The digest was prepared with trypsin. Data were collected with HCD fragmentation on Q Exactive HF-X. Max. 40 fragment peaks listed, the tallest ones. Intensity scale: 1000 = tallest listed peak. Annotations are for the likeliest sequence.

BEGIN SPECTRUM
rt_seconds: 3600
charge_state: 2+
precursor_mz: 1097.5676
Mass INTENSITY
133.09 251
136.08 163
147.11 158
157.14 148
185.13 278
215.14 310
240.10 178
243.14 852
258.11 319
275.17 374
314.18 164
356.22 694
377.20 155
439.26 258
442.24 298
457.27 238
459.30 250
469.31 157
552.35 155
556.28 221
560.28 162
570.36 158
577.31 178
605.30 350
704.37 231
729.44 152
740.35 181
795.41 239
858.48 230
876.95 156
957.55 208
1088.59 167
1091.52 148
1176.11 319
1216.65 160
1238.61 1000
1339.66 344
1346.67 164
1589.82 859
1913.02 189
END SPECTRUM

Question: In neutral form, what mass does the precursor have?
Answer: Multiplying (m/z − 1.00728) by 2 gives a neutral mass of 2193.121 Da.

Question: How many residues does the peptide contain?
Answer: Length: 20 residues.

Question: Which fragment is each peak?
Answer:
147.11: y1
275.17: y3
459.30: y5
729.44: y8
858.48: y9
957.55: y10
1088.59: y11
1216.65: y12
1589.82: y15
795.41: y15++
876.95: y16++
185.13: b2
314.18: b3
442.24: b4
605.30: b5
157.14: a2
577.31: a5
136.08: Y immonium

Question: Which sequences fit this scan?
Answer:
* ALEQYPFEQMVENGVAIGAK [0.99]